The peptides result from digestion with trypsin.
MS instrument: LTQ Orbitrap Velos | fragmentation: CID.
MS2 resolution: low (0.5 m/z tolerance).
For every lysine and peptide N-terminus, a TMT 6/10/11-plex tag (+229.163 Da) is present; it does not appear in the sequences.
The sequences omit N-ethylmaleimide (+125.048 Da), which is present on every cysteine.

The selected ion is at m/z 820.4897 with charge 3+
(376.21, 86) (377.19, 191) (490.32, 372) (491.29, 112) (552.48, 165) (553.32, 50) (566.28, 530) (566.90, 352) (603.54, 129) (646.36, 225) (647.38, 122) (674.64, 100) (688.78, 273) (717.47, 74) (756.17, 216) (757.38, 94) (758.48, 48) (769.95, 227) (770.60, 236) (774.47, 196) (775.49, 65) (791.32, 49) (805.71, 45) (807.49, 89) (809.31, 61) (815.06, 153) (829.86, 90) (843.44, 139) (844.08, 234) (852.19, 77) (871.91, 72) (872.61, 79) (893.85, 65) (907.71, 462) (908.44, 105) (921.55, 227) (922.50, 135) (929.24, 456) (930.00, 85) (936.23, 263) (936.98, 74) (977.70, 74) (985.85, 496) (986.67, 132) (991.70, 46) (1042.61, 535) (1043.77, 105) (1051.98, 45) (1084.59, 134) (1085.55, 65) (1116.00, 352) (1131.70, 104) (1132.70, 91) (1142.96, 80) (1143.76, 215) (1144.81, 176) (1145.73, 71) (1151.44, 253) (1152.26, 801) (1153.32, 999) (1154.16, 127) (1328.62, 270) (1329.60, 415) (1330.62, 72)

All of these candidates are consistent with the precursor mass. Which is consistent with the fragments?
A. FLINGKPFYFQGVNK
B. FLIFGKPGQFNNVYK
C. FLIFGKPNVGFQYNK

Choose A, FLINGKPFYFQGVNK. Matches among the b and y ions: 21 for A, 8 for B and 10 for C.

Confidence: firm, 99%
Ions assigned:
m/z 376.21: y1
m/z 646.36: y4
m/z 921.55: y6
m/z 1084.59: y7
m/z 1328.62: y9
m/z 871.91: y11++
m/z 929.24: y12++
m/z 377.19: b1
m/z 603.54: b3
m/z 717.47: b4
m/z 1131.70: b6
m/z 566.28: b6++
m/z 688.78: b8++
m/z 769.95: b9++
m/z 907.71: b11++
m/z 936.23: b12++
m/z 490.32: y2 or b2
m/z 774.47: y5 or b5
m/z 843.44: y10++ or b10++
m/z 985.85: y13++ or b13++
m/z 1042.61: b14++ or y14++
m/z 647.38: y4 M+1
m/z 922.50: y6 M+1
m/z 1085.55: y7 M+1
m/z 1132.70: b6 M+1